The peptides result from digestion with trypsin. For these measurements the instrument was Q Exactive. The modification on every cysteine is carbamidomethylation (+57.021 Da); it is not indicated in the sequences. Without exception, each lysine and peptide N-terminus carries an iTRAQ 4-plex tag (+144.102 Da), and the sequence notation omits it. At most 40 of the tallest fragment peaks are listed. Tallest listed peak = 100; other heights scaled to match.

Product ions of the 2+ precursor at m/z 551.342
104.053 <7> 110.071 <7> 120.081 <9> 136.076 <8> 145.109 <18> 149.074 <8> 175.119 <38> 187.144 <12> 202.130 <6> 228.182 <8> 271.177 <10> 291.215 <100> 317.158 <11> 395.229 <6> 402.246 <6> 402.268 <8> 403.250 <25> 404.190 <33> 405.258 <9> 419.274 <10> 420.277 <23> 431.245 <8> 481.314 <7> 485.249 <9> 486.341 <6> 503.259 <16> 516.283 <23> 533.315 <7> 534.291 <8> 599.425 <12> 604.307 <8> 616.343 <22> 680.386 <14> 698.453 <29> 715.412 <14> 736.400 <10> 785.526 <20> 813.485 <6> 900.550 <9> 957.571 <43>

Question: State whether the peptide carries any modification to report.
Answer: No, none.

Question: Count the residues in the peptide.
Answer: 9 amino acid residues.

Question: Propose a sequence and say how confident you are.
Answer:
#1 GDSVIVVLR: 99%

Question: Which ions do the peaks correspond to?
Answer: 145.109 is whole tag, 175.119 is y1, 202.130 is b1, 271.177 is y2-NH3, 317.158 is b2, 404.190 is b3, 485.249 is b4-H2O, 486.341 is y4, 503.259 is b4, 599.425 is y5, 616.343 is b5, 715.412 is b6, 785.526 is y7, 900.550 is y8

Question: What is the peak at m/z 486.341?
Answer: Identity of m/z 486.341: y4 - the last 4 residues (VVLR), charge 1+.